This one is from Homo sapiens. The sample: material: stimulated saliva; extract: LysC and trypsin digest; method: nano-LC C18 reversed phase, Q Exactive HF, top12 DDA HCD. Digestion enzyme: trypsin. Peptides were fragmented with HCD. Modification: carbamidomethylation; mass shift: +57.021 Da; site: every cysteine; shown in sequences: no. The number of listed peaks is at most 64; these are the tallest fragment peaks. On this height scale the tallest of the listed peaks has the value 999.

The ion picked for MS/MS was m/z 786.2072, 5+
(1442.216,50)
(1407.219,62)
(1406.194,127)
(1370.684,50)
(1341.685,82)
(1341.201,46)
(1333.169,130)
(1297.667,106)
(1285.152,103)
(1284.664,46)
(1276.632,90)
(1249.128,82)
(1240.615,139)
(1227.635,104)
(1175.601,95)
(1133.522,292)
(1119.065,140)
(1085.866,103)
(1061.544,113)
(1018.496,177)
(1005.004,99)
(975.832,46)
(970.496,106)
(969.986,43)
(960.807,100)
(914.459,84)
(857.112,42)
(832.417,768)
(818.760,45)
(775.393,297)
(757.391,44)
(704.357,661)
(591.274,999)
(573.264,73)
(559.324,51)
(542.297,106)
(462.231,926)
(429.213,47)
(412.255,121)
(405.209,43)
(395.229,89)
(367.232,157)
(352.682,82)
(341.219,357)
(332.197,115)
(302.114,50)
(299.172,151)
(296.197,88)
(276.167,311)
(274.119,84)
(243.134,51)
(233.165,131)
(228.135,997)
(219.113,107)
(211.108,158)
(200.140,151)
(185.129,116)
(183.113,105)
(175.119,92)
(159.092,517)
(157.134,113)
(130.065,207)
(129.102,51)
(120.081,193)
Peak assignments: y1 +R at 175.12, y2 +T at 276.17, y3 +E at 405.21, y4 +G at 462.23, y5 +E at 591.27, y6 +L at 704.36, y6(2+) at 352.68, y7 +A at 775.39, y8 +G at 832.42, y9 +W at 1018.50, y10 +D at 1133.52, b2 +LN at 228.14, b3 +L at 341.22, b4 +A at 412.26, b5 +F at 559.32, y5-18 at 573.26, y7-18 at 757.39, b2-17 at 211.11, b4-17 at 395.23, b5-17 at 542.30, a2 at 200.14, internal LA-28 at 157.13, internal LA at 185.13, internal AF at 219.11, internal LE at 243.13, internal DW-28 at 274.12, internal NLA at 299.17, internal DW at 302.11, internal LAF at 332.20, immonium F at 120.08, immonium W at 159.09
Best hit: LNLAFIANLFNRYPALHKPENQDIDWGALEGETR picked at isotope +1 (medium); else LNLAFIANLFNRYPALHKPEN[Deamidated]QDIDWGALEGETR (very low); else LNLAFIAN[Deamidated]LFNRYPALHKPENQDIDWGALEGETR (very low)